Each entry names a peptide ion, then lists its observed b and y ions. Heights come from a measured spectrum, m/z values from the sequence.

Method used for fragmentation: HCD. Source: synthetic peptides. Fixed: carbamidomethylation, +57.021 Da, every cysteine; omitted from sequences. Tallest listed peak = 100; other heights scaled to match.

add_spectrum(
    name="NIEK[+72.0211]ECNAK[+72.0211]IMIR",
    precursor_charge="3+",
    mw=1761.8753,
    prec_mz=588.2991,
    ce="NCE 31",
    MZ=[532.328, 175.119, 419.243, 732.444, 228.134, 288.203, 803.481, 357.177, 557.293, 366.725, 917.524, 686.336, 279.150, 402.244, 266.667, 459.265, 703.860],
    intensity=[100, 60, 47, 46, 24, 14, 14, 14, 10, 10, 9, 8, 2, 2, 2, 2, 1],
    ann=["y4+", "y1+", "y3+", "y5+", "b2+", "y2+", "y6+", "b3+", "b4+", "y5++", "y7+", "b5+", "b4++", "y6++", "y4++", "y7++", "y10++"]
)

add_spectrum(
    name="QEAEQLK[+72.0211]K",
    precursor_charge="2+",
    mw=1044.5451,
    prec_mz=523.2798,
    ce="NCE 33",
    MZ=[147.113, 347.229, 258.108, 460.313, 588.372, 717.414],
    intensity=[100, 32, 22, 13, 8, 6],
    ann=["y1+", "y2+", "b2+", "y3+", "y4+", "y5+"]
)

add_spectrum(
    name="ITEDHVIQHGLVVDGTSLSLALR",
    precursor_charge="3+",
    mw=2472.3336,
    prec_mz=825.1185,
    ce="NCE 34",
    MZ=[565.783, 175.119, 1131.637, 1032.568, 917.541, 622.325, 1230.705, 808.420, 537.272, 936.479, 215.139, 695.336, 288.203, 1400.811, 671.859, 1073.537, 759.472, 559.356, 769.438, 1008.073, 596.267],
    intensity=[100, 86, 79, 68, 68, 40, 36, 27, 27, 26, 24, 22, 20, 20, 20, 14, 13, 13, 10, 10, 9],
    ann=["b10++", "y1+", "y11+", "y10+", "y9+", "b11++", "y12+", "b7+", "b9++", "b8+", "b2+", "b6+", "y2+", "y14+", "b12++", "b9+", "y7+", "y5+", "y15++", "y19++", "b5+"]
)

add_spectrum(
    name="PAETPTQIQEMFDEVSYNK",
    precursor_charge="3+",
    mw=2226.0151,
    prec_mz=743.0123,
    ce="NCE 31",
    MZ=[511.251, 725.346, 1001.457, 399.187, 854.389, 261.156, 1261.541, 838.430, 1132.498, 424.219, 1095.532, 610.320, 169.097, 739.362, 298.140, 147.113, 597.288, 1389.599, 966.489, 496.240, 1502.683, 695.303, 501.232, 1226.572, 1617.710, 1488.667, 256.129, 914.925, 427.698, 566.753, 751.845],
    intensity=[100, 92, 64, 61, 56, 55, 40, 39, 37, 32, 30, 29, 24, 23, 23, 18, 18, 13, 11, 7, 6, 4, 3, 3, 2, 1, 1, 1, 1, 1, 1],
    ann=["y4+", "b7+", "y8+", "b4+", "y7+", "y2+", "y10+", "b8+", "y9+", "y3+", "b10+", "y5+", "b2+", "y6+", "b3+", "y1+", "b6+", "y11+", "b9+", "b5+", "y12+", "y11++", "y8++", "b11+", "b14+", "b13+", "y4++", "y15++", "y7++", "y9++", "y12++"]
)

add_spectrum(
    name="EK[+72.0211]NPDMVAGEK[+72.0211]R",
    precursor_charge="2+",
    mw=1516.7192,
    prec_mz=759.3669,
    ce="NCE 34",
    MZ=[1074.525, 632.336, 1188.568, 862.445, 175.119, 731.405, 561.299, 330.166, 375.235, 977.472, 444.209, 537.766, 504.278],
    intensity=[100, 46, 43, 36, 26, 25, 21, 20, 18, 15, 11, 5, 2],
    ann=["y9+", "y5+", "y10+", "y7+", "y1+", "y6+", "y4+", "b2+", "y2+", "y8+", "b3+", "y9++", "y3+"]
)

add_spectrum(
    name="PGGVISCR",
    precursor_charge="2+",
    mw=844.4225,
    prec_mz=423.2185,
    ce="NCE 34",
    MZ=[175.119, 311.171, 155.081, 212.103],
    intensity=[100, 68, 22, 19],
    ann=["y1+", "b4+", "b2+", "b3+"]
)

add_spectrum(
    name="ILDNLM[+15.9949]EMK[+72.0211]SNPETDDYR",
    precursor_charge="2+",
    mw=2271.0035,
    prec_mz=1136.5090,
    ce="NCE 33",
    MZ=[895.379, 338.182, 1096.454, 1427.611, 1296.570, 175.119, 669.284, 1556.653, 1009.422, 453.209, 568.236, 456.245, 569.329, 227.175],
    intensity=[100, 87, 87, 41, 40, 32, 32, 26, 25, 23, 20, 16, 15, 8],
    ann=["y7+", "y2+", "y9+", "y11+", "y10+", "y1+", "y5+", "y12+", "y8+", "y3+", "y4+", "b4+", "b5+", "b2+"]
)

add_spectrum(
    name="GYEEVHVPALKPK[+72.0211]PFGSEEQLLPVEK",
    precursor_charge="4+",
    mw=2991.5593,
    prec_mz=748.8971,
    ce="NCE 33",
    MZ=[472.277, 814.373, 585.361, 698.445, 715.305, 276.155, 1019.518, 826.503, 1095.547, 1084.039, 147.113, 221.092, 1148.068, 982.463, 1223.642, 1520.811, 375.224, 479.177, 954.996, 911.480, 882.970, 578.246, 1090.104, 760.909, 350.135, 236.642],
    intensity=[100, 56, 37, 27, 20, 16, 16, 9, 9, 9, 9, 8, 8, 7, 5, 5, 5, 5, 5, 4, 4, 4, 3, 3, 2, 2],
    ann=["y4+", "b7+", "y5+", "y6+", "b6+", "y2+", "b18++", "y7+", "b10+", "b19++", "y1+", "b2+", "b20++", "b9+", "b11+", "b13+", "y3+", "b4+", "b17++", "b16++", "b15++", "b5+", "y19++", "b13++", "b3+", "y4++"]
)